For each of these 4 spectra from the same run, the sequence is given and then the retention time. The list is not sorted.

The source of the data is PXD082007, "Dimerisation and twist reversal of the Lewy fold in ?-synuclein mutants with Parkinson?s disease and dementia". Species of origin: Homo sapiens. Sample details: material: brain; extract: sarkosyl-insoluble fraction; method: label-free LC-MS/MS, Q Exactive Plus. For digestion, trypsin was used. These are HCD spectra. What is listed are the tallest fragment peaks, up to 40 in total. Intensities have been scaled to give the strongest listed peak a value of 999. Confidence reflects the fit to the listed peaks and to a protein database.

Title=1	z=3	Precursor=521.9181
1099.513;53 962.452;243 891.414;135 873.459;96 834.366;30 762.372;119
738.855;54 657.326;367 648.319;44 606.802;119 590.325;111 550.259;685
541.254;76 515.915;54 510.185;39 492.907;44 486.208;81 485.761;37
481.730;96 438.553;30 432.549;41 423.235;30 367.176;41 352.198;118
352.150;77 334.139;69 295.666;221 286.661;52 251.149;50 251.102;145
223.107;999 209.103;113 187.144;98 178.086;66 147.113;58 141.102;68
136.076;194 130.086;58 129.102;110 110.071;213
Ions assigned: 147.11 (y1), 590.33 (y5), 295.67 (y5 2+), 762.37 (y7), 891.41 (y8), 962.45 (y9), 481.73 (y9 2+), 1099.51 (y10), 550.26 (y10 2+), 606.80 (y11 2+), 657.33 (y12 2+), 438.55 (y12 3+), 738.86 (y13 2+), 492.91 (y13 3+), 251.10 (b2), 352.15 (b3), 129.10 (y1-H2O), 130.09 (y1-NH3), 286.66 (y5-H2O 2+), 541.25 (y10-H2O 2+), 648.32 (y12-H2O 2+), 334.14 (b3-H2O), 223.11 (a2), 515.92 (parent-H2O 3+), 209.10 (int(HA)), 251.15 (int(IH)), 352.20 (int(TIH)), 423.24 (int(TIHA)), 110.07 (H immonium), 136.08 (Y immonium)
Putative peptide: SYTIHAEGDERGTK (secure, 99%)
RT: 20.2 min

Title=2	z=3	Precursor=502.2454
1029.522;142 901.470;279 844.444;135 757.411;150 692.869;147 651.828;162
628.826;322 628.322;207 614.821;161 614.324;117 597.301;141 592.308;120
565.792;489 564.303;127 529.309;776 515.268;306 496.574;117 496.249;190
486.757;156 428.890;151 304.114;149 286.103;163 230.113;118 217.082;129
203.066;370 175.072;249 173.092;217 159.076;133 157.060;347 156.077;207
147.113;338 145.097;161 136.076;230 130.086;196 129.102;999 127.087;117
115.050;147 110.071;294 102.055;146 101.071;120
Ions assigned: 147.11 (y1), 529.31 (y4), 757.41 (y6), 844.44 (y7), 901.47 (y8), 486.76 (y9 2+), 1029.52 (y10), 515.27 (y10 2+), 565.79 (y11 2+), 651.83 (y13 2+), 203.07 (b2), 304.11 (b3), 129.10 (y1-H2O), 130.09 (y1-NH3), 592.31 (y12-H2O 2+), 286.10 (b3-H2O), 175.07 (a2), 496.25 (parent-H2O 3+), 496.57 (parent-NH3 3+), 145.10 (int(TA-CO)), 159.08 (int(TG)), 173.09 (int(TA)), 217.08 (int(DT)), 230.11 (int(ATG)), 102.06 (E immonium)
Putative peptide: SDTATGAGSEVPREK (secure, 99%)
RT: 18.8 min

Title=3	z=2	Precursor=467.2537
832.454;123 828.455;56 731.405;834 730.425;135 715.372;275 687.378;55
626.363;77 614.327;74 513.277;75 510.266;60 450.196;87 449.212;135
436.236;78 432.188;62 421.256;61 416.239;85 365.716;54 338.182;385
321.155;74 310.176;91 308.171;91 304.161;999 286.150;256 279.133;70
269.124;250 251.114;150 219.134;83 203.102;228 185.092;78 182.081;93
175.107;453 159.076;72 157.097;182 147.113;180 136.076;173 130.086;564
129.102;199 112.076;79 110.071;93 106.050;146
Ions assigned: 106.05 (y1), 219.13 (y2), 731.41 (y7), 832.45 (y8), 203.10 (b2), 715.37 (b7), 828.46 (b8), 185.09 (b2-H2O), 175.11 (a2), 687.38 (a7)
Putative peptide: TTGARVELS (probable, 95%)
RT: 29.6 min

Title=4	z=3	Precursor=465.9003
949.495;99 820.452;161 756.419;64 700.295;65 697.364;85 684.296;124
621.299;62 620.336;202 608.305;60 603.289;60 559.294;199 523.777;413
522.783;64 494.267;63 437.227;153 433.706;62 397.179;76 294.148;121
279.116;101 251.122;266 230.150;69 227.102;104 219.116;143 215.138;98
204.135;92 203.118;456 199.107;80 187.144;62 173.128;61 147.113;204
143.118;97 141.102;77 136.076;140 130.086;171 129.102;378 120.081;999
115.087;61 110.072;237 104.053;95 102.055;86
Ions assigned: 147.11 (y1), 620.34 (y5), 820.45 (y7), 949.50 (y8), 523.78 (y9 2+), 559.29 (y10 2+), 279.12 (b2), 129.10 (y1-H2O), 130.09 (y1-NH3), 251.12 (a2), 199.11 (int(PE-CO)), 227.10 (int(PE)), 102.06 (E immonium), 104.05 (M immonium), 120.08 (F immonium)
Putative peptide: FMAPESLSETRK (secure, 99%)
RT: 65.9 min